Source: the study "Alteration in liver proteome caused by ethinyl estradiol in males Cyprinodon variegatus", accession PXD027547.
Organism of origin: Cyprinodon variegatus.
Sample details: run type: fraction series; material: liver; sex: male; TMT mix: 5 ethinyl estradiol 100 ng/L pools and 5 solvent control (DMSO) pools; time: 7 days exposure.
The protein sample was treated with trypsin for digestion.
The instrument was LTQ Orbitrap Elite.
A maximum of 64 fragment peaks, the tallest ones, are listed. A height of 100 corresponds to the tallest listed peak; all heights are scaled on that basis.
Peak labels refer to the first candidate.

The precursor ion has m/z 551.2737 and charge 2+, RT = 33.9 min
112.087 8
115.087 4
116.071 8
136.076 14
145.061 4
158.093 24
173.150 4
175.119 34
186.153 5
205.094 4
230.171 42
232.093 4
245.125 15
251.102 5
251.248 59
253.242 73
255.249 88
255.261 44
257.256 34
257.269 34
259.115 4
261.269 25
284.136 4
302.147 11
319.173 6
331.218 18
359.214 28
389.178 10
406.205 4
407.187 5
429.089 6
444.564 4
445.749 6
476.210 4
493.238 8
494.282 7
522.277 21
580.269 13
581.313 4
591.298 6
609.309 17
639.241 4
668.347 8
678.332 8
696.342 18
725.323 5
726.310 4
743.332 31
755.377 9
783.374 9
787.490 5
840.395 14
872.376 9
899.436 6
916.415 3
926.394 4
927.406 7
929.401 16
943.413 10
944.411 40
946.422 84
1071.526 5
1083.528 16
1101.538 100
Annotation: 175.119: y(1), 319.173: y(3), 406.205: y(4), 493.238: y(5), 580.269: y(6), 743.332: y(7), 359.214: b(1), 522.277: b(2), 609.309: b(3), 696.342: b(4), 783.374: b(5), 840.395: b(6), 158.093: y(1)-NH3, 245.125: y(2)-NH3, 302.147: y(3)-NH3, 389.178: y(4)-NH3, 476.210: y(5)-NH3, 725.323: y(7)-H2O, 726.310: y(7)-NH3, 591.298: b(3)-H2O, 678.332: b(4)-H2O, 331.218: a(1), 494.282: a(2), 581.313: a(3), 668.347: a(4), 755.377: a(5), 1101.538: precursor, 232.093: internal-SSG, 112.087: R-NH3 immonium, 136.076: Y immonium, 230.171: whole tag
Best match: [TMT6plex]-EYSSSGSR (very high, 99%)
PTMs: a TMT 6/10/11-plex tag on the N-terminus
Molecular formula: C42[13C]4H73N12[15N]O18
Intensity explained: 45%
Bonds covered: 7 of 7
Protein match: RNA binding motif protein X-linked (A0A3Q2FP51)
Organism: Cyprinodon variegatus
Observed mass: 1100.533 Da
Residues the ladder does not order: none